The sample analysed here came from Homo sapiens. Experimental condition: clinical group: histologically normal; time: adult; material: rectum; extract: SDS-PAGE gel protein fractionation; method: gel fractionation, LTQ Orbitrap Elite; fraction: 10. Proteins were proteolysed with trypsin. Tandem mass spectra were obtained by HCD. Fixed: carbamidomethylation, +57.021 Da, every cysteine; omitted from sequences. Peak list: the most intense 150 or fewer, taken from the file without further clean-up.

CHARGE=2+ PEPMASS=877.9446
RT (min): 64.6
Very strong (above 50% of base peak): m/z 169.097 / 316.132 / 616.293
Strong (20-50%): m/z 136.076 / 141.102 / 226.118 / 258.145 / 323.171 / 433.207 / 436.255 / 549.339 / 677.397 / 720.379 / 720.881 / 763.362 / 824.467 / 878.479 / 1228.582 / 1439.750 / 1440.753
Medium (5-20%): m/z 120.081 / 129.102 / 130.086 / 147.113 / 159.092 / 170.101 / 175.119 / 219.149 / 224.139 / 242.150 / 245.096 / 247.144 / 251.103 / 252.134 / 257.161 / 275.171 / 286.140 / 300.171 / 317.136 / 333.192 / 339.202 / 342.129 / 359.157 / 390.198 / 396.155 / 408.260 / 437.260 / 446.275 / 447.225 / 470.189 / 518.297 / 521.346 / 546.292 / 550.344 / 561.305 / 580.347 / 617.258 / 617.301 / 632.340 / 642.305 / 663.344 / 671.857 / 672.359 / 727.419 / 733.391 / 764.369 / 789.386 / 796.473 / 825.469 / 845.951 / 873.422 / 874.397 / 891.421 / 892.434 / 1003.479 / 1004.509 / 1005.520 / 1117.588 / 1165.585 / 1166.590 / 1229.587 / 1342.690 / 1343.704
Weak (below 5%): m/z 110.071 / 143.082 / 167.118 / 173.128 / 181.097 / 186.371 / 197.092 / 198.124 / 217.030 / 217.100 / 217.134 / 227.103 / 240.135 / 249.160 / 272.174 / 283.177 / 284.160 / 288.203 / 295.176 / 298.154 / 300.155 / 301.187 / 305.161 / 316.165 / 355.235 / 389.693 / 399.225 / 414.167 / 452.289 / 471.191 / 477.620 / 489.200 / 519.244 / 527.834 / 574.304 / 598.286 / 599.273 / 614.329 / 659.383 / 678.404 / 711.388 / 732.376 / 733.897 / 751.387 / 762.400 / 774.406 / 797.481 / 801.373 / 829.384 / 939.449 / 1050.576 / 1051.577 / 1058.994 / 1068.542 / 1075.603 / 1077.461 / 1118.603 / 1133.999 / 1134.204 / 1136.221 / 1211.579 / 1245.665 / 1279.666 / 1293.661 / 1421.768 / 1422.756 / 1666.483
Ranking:
  (ac)-AAMPPQIIQFPEDQK	high
Modified residues: acetylation on the N-terminus; Chemical formula: C79H123N19O24S; Species: Homo sapiens; Neutral mass: 1753.875 Da; Order not fixed by the main ion series: A1-M3, P5-Q6
Matched peaks:
147.113 y1 +K
275.171 y2 +Q
390.198 y3 +D
519.244 y4 +E
616.293 y5 +P
763.362 y6 +F
891.421 y7 +Q
1004.509 y8 +I
1117.588 y9 +I
1342.690 y11 +PQ
671.857 y11²⁺
1439.750 y12 +P
720.379 y12²⁺
316.132 b3 +(ac)-AAM
751.387 b7
129.102 y1-H2O
130.086 y1-NH3
257.161 y2-H2O
258.145 y2-NH3
598.286 y5-H2O
599.273 y5-NH3
874.397 y7-NH3
663.344 y11-NH3²⁺
323.171 int PPQ
339.202 int PQI
342.129 int PED
355.235 int QII
436.255 int PPQI
452.289 int PQII
470.189 int PEDQ
489.200 int FPED
549.339 int PPQII
580.347 int PQIIQ
677.397 int PPQIIQ
120.081 imm F
317.136 b3 M+1
437.260 int PPQI M+1
471.191 int PEDQ M+1
550.344 int PPQII M+1
617.301 y5 M+1
672.359 y11²⁺ M+1
678.404 int PPQIIQ M+1
720.881 y12²⁺ M+1
764.369 y6 M+1
1005.520 y8 M+1
1343.704 y11 M+1
1440.753 y12 M+1